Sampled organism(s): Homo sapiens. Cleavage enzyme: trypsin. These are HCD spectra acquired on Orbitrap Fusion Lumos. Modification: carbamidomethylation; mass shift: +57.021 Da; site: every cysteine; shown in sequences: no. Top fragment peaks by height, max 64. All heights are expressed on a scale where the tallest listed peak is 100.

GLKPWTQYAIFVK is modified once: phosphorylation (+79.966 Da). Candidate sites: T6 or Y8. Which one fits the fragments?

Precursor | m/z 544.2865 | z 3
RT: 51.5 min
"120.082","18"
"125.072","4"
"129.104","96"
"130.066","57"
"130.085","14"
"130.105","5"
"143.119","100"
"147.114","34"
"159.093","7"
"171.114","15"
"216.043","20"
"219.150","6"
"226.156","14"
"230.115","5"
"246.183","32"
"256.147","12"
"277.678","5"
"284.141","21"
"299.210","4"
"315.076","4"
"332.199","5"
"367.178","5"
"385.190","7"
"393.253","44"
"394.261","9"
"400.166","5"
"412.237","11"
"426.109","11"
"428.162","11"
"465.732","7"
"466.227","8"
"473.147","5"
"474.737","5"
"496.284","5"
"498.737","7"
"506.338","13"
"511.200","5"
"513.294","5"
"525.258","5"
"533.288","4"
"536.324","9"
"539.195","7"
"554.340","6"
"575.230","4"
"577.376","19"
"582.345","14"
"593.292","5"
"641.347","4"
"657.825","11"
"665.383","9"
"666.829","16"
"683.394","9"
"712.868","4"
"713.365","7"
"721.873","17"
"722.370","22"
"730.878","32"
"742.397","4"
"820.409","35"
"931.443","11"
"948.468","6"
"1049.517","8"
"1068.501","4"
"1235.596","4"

The site that agrees with b6 at 683.394, y6 at 820.409 and y7 at 948.468 is Y8 and not T6. The site is Y8: GLKPWTQY[Phospho]AIFVK.

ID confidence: 0.99
Fragment annotation: 143.119 (a2); 129.104 (y1-H2O); 393.253 (y3); 820.409 (y6); 147.114 (y1); 730.878 (y11^2); 246.183 (y2); 722.370 (y11-NH3^2); 284.141 (int PW); 216.043 (imm Y(ph)); 577.376 (y5); 120.082 (imm F); 721.873 (y11-H2O^2); 666.829 (y10^2); 171.114 (b2); 582.345 (b5); 130.085 (y1-NH3); 226.156 (int KP); 506.338 (y4); 256.147 (int PW-CO); 931.443 (y7-NH3); 412.237 (int KPW); 428.162 (int Y[Phospho]AI); 657.825 (y10-H2O^2); 683.394 (b6); 665.383 (b6-H2O); 466.227 (y7-NH3^2); 1049.517 (y8); 385.190 (int PWT); 159.093 (imm W); 948.468 (y7); 230.115 (int TQ); 130.105 (y1-H2O iso1); 332.199 (int AIF); 525.258 (y8^2); 474.737 (y7^2); 367.178 (int PWT-H2O); 473.147 (int TQY[Phospho]); 575.230 (int Y[Phospho]AIF); 1235.596 (y9); 299.210 (b3); 315.076 (int Y[Phospho]A)